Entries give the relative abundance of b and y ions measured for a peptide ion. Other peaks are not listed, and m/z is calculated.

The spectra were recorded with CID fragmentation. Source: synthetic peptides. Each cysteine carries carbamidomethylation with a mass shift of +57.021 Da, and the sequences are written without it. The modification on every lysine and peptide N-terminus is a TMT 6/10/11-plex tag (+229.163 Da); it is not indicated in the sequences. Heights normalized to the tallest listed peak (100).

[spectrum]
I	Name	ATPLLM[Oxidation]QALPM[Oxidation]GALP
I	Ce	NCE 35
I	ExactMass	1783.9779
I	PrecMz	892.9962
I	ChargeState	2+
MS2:
[402.2550, 3][b2]  [601.3014, 20][y6]
[612.3918, 2][b4]  [714.3855, 3][y7]
[725.4759, 3][b5]  [872.5113, 3][b6]
[1000.5699, 2][b7]  [1071.6069, 9][b8]
[1184.6910, 100][b9]  [1556.8378, 3][b13]

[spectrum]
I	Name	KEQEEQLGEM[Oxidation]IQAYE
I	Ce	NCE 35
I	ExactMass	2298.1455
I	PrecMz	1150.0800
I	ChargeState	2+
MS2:
[510.2195, 1][y4]  [587.4281, 6][b1]
[623.3035, 2][y5]  [672.3822, 9][b7^2]
[700.8929, 6][b8^2]  [716.4707, 8][b2]
[765.4142, 33][b9^2]  [770.3389, 1][y6]
[838.9319, 40][b10^2]  [844.5293, 5][b3]
[895.4739, 40][b11^2]  [956.4030, 2][y8]
[959.5032, 96][b12^2]  [973.5718, 14][b4]
[995.0218, 100][b13^2]  [1069.4871, 4][y9]
[1076.5535, 63][b14^2]  [1102.6145, 18][b5]
[1197.5457, 2][y10]  [1230.6731, 20][b6]
[1343.7571, 34][b7]  [1400.7786, 9][b8]
[1529.8212, 17][b9]  [1583.6893, 1][y13]
[1676.8566, 3][b10]  [1789.9407, 8][b11]

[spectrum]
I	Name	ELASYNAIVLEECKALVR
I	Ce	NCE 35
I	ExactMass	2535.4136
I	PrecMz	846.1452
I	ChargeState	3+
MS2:
[274.1874, 1][y2]  [359.2128, 12][b1]
[387.2714, 2][y3]  [458.3085, 3][y4]
[472.2969, 11][b2]  [488.3022, 16][y6^2]
[543.3340, 15][b3]  [552.8235, 17][y7^2]
[617.3448, 7][y8^2]  [630.3660, 10][b4]
[673.8868, 11][y9^2]  [723.4210, 18][y10^2]
[779.9631, 9][y11^2]  [793.4293, 15][b5]
[815.5665, 29][y5]  [872.5031, 4][y13^2]
[907.4723, 8][b6]  [954.0347, 8][y14^2]
[975.5971, 8][y6]  [978.5094, 26][b7]
[997.5507, 20][y15^2]  [1033.0693, 28][y16^2]
[1040.0635, 8][b14^2]  [1075.5820, 21][b15^2]
[1089.6113, 34][y17^2]  [1091.5934, 17][b8]
[1104.6396, 10][y7]  [1132.1240, 22][b16^2]
[1181.6582, 46][b17^2]  [1190.6619, 100][b9]
[1233.6823, 12][y8]  [1303.7460, 5][b10]
[1346.7664, 15][y9]  [1432.7885, 3][b11]
[1445.8347, 11][y10]  [1558.9188, 2][y11]
[1561.8311, 3][b12]

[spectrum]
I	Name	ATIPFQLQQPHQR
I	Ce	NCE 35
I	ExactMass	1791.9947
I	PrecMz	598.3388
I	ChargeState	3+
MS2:
[175.1190, 1][y1]  [220.6219, 1][y3^2]
[269.1483, 8][y4^2]  [303.1775, 11][y2]
[333.1775, 2][y5^2]  [397.2068, 3][y6^2]
[402.2550, 4][b2]  [440.2365, 7][y3]
[453.7488, 11][y7^2]  [515.3391, 100][b3]
[517.7781, 8][y8^2]  [537.2892, 94][y4]
[612.3918, 1][b4]  [639.8387, 9][y10^2]
[665.3478, 36][y5]  [745.9195, 18][b11^2]
[746.9046, 12][y12^2]  [759.4603, 25][b5]
[793.4064, 38][y6]  [809.9488, 24][b12^2]
[887.5188, 34][b6]  [906.4904, 20][y7]
[1000.6029, 16][b7]  [1034.5490, 4][y8]
[1128.6615, 5][b8]  [1256.7201, 4][b9]

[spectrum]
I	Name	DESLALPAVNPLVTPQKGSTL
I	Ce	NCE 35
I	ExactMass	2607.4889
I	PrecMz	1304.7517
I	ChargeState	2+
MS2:
[474.2397, 8][b2]  [561.2718, 11][b3]
[636.8899, 2][y10^2]  [674.3558, 22][b4]
[685.4163, 4][y11^2]  [734.4610, 6][y5]
[745.3929, 60][b5]  [791.9719, 2][y13^2]
[858.4770, 100][b6]  [862.5195, 4][y6]
[876.0168, 2][y15^2]  [932.5589, 1][y16^2]
[955.5298, 8][b7]  [959.5723, 49][y7]
[1026.5669, 16][b8]  [1060.6200, 69][y8]
[1068.1355, 1][y19^2]  [1116.6538, 7][b17^2]
[1125.6353, 27][b9]  [1145.1646, 8][b18^2]
[1159.6884, 14][y9]  [1188.6805, 8][b19^2]
[1239.2045, 22][b20^2]  [1239.6782, 49][b10]
[1272.7725, 21][y10]  [1336.7310, 1][b11]
[1369.8252, 41][y11]  [1449.8151, 6][b12]
[1483.8682, 37][y12]  [1548.8834, 22][b13]
[1582.9365, 5][y13]  [1649.9312, 11][b14]
[1653.9736, 4][y14]  [1751.0265, 73][y15]
[1864.1105, 10][y16]  [1935.1476, 7][y17]